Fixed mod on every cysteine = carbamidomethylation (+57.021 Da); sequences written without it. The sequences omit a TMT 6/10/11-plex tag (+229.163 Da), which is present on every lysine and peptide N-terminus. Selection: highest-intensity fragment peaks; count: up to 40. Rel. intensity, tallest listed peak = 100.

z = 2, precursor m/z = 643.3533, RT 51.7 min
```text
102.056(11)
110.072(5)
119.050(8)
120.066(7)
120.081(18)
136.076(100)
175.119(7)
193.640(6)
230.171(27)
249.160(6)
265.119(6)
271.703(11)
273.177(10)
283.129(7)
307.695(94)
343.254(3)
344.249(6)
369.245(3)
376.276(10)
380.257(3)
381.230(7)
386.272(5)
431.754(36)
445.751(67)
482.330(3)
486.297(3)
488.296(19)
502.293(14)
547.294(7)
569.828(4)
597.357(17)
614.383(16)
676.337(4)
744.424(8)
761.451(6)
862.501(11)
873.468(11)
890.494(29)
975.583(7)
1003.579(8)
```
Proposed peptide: RIDFELYT, 99%
PTMs: only the fixed ones | Molecular formula: C57[13C]4H93N12[15N]O17 | Calculated mass: 1284.6917 Da | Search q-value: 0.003 | Organism: Mus musculus | Neutral mass: 1284.692 Da | Residues the ladder does not order: I2-D3
Ion assignments: Imm-Y (136.076) | b5++ (445.751) | b5 (890.494) | cleaved tag (230.171) | Imm-F (120.081) | b3-NH3 (597.357) | b3 (614.383) | b6++ (502.293) | b5-NH3 (873.468) | y1-H2O (102.056) | a5 (862.501) | b4-NH3 (744.424) | b6 (1003.579) | a6 (975.583) | b4++ (381.230) | y1 (120.066) | y2 (283.129) | y2-H2O (265.119) | b4 (761.451) | b1 (386.272) | b2-NH3 (482.330)

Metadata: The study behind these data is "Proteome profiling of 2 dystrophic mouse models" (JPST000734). Material from Mus musculus was analysed. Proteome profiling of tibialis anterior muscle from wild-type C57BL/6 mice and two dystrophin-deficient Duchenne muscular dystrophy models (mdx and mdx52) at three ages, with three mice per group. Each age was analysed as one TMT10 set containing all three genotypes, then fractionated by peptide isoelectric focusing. The sample: strain: C57BL/6 background; material: tibialis anterior muscle; health: mixed: healthy and Duchenne muscular dystrophy models; time: 16 weeks of age; multiplexed genotypes: wild type, mdx, mdx52 (3 mice each); fraction: IEF fraction 38. The protein sample was treated with trypsin for digestion. Which instrument and fragmentation? Q Exactive and HCD.